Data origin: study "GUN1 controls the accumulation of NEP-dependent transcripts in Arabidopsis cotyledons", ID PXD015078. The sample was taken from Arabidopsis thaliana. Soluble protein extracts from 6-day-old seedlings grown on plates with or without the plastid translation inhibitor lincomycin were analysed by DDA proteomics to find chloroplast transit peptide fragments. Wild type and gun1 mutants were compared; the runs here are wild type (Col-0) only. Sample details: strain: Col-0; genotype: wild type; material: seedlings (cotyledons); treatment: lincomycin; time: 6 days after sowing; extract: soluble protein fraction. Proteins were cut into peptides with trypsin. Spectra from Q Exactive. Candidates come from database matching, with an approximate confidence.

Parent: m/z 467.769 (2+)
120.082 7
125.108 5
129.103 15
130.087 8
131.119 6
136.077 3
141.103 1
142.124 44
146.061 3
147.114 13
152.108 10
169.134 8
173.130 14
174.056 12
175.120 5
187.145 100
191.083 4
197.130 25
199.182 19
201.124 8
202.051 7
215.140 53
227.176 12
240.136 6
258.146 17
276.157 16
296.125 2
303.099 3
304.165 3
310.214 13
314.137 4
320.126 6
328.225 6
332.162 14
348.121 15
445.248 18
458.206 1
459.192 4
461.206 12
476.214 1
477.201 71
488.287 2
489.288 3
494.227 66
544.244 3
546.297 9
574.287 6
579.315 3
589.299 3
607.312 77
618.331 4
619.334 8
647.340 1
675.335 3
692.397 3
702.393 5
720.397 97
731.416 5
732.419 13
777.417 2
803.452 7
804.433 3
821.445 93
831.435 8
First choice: ITLIW[Dioxidation]EK - fairly confident, 90%
Modifications: dioxidation on W5 | Intensity explained: 78% | Precursor neutral mass: 933.523 Da | Stretches of unproven order: none
Ions assigned: 129.103 [y_1-H2O]; 130.087 [y_1-NH3]; 147.114 [y_1]; 187.145 [a_2]; 197.130 [b_2-H2O]; 199.182 [internal-LI-CO]; 215.140 [b_2]; 227.176 [internal-LI]; 258.146 [y_2-H2O]; 276.157 [y_2]; 304.165 [internal-IW[Dioxidation]-CO]; 310.214 [b_3-H2O]; 320.126 [internal-W[Dioxidation]E-CO]; 328.225 [b_3]; 332.162 [internal-IW[Dioxidation]]; 348.121 [internal-W[Dioxidation]E]; 445.248 [internal-LIW[Dioxidation]]; 461.206 [internal-IW[Dioxidation]E]; 476.214 [y_3-H2O]; 477.201 [y_3-NH3]; 494.227 [y_3]; 546.297 [internal-TLIW[Dioxidation]]; 574.287 [internal-LIW[Dioxidation]E]; 589.299 [y_4-H2O]; 607.312 [y_4]; 702.393 [y_5-H2O]; 720.397 [y_5]; 821.445 [y_6]